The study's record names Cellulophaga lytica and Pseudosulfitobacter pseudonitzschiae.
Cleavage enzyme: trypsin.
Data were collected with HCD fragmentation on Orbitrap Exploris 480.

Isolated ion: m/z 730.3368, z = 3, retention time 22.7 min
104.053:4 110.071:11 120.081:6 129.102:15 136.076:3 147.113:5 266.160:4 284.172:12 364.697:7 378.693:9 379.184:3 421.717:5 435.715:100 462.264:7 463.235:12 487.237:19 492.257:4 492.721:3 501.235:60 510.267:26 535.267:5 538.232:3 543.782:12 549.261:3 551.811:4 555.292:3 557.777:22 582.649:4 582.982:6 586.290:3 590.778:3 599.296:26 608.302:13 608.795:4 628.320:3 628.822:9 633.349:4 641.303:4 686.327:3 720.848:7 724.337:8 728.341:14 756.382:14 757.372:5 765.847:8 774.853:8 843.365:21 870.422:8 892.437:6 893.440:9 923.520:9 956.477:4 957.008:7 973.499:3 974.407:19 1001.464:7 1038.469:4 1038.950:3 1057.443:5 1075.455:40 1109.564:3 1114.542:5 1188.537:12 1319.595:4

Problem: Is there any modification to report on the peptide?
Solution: No, there is none to report.

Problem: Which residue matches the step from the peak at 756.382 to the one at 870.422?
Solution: Taking the difference yields 114.040, in agreement with asparagine (N), residue mass 114.043.

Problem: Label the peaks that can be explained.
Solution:
104.053 → imm(M)
110.071 → imm(H)
129.102 → y1-H2O
136.076 → imm(Y)
147.113 → y1
266.160 → y2-H2O
284.172 → y2
378.693 → b6²⁺
435.715 → b7²⁺
492.257 → y4-H2O
492.721 → b8-NH3²⁺
501.235 → b8²⁺
510.267 → y4
538.232 → y9²⁺
549.261 → b9-NH3²⁺
557.777 → b9²⁺
599.296 → b10-H2O²⁺
608.302 → b10²⁺
641.303 → y5
724.337 → p-H2O³⁺
728.341 → y6
756.382 → b6
765.847 → b13-H2O²⁺
774.853 → b13²⁺
843.365 → y7
870.422 → b7
974.407 → y8
1001.464 → b8
1057.443 → y9-H2O
1075.455 → y9
1114.542 → b9
1188.537 → y10

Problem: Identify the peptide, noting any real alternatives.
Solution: IADRYHNMLTMDSMPEHK
Est. probability: 99%